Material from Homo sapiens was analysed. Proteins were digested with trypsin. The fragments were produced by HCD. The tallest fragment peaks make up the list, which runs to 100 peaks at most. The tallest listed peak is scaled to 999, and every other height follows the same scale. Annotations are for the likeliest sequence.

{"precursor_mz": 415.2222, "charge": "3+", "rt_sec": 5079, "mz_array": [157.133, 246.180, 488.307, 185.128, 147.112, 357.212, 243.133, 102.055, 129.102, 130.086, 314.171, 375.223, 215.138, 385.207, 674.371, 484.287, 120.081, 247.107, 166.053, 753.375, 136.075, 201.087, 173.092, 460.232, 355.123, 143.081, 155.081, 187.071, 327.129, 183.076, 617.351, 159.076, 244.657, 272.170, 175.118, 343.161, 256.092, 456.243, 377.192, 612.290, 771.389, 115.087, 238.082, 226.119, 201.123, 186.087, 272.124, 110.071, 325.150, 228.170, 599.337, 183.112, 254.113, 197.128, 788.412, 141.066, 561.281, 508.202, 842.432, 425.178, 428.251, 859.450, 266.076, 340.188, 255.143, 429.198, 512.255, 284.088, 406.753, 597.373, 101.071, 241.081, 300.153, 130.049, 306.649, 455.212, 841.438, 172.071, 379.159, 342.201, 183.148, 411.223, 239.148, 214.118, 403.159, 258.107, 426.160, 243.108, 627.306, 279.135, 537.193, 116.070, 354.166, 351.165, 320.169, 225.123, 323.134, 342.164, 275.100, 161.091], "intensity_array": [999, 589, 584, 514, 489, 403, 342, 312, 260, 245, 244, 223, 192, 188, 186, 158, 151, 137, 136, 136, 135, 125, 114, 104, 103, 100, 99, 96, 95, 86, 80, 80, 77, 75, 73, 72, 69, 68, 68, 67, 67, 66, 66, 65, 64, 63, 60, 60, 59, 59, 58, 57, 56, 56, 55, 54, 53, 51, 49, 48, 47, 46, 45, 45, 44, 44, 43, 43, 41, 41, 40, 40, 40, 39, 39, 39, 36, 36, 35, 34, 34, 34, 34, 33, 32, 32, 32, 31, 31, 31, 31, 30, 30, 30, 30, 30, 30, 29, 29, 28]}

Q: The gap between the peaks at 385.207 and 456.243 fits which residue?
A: The residue matching the gap of 71.036 is alanine (A), residue mass 71.037.

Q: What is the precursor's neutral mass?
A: Evaluating 3 × (m/z − 1.00728) gives 1242.645 Da.

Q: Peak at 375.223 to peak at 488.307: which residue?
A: The separation is 113.084, consistent with leucine or isoleucine (L/I) at residue mass 113.084.

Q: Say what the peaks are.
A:
imm E	102.055
internal AA-CO	115.087
y1-H2O	129.102
y1-NH3	130.086
internal AA	143.081
y1	147.112
a2	157.133
internal GE-CO	159.076
internal NG	172.071
internal EA-CO	173.092
internal EA-H2O	183.076
b2	185.128
internal AN	186.087
internal GE	187.071
internal EA	201.087
internal LE-CO	215.138
internal LE-H2O	225.123
y2-H2O	228.170
internal ANG	243.108
internal LE	243.133
y4^2	244.657
y2	246.180
internal EAA-H2O	254.113
internal EAA	272.124
internal GEL	300.153
b3	314.171
internal LEV	342.201
y3-H2O	357.212
y3	375.223
b4	385.207
a5	428.251
internal GELE	429.198
b5	456.243
y4	488.307
y5-H2O	599.337
y5	617.351
b7	627.306
y6	674.371
y7-NH3	771.389
y7	788.412
y8-H2O	841.438
y8	859.450

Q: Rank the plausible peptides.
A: ALEAANGELEVK
Probability: 0.99